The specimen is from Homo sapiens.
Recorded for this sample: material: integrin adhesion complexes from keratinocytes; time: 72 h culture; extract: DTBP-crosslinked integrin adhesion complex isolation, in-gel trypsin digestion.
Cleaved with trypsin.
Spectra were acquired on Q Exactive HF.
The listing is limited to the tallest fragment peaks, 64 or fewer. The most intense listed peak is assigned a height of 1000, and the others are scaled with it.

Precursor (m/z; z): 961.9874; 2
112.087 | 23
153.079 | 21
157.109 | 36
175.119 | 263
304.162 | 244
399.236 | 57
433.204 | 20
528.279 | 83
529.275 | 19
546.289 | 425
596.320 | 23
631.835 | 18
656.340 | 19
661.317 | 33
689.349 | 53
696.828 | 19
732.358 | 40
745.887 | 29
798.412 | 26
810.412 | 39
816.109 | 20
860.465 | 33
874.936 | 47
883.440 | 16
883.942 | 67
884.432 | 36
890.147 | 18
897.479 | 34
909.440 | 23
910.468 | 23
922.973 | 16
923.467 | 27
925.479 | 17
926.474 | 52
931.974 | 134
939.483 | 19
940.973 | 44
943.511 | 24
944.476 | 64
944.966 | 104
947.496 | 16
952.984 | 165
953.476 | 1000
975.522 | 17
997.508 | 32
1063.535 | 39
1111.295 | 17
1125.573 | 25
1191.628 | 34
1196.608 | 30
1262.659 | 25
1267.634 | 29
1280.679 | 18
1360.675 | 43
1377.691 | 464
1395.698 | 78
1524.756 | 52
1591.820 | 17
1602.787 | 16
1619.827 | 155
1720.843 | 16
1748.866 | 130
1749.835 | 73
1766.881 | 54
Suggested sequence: RLEEQAAQHKADIEER
Reliability: 0.99
Theoretical neutral mass: 1921.9606 Da
Precursor error: -0.2 ppm
Matched intensity: 84%
Protein match: Plectin (PLEC, Q15149)
Organism: Homo sapiens
Neutral mass: 1921.960 Da
Explained peaks: y1+ (175.119) | y2+ (304.162) | y3+ (433.204) | y4+ (546.289) | y5+ (661.317) | y6+ (732.358) | y8+ (997.508) | y9+ (1125.573) | y10+ (1196.608) | y11+ (1267.634) | y12+ (1395.698) | y13+ (1524.756) | y15+ (1766.881) | y15++ (883.942) | b3+ (399.236) | b4+ (528.279) | b5+ (656.340) | b7+ (798.412) | b8+ (926.474) | b9+ (1063.535) | b10+ (1191.628) | b10++ (596.320) | b11+ (1262.659) | b11++ (631.835) | b12+ (1377.691) | b12++ (689.349) | b13++ (745.887) | b14+ (1619.827) | b14++ (810.412) | b15+ (1748.866) | b15++ (874.936) | y1-H2O+ (157.109) | y15-NH3+ (1749.835) | b8-NH3+ (909.440) | b12-NH3+ (1360.675) | b14-NH3+ (1602.787) | a14+ (1591.820) | parent-H2O++ (952.984) | parent-NH3++ (953.476) | immonium R-NH3 (112.087)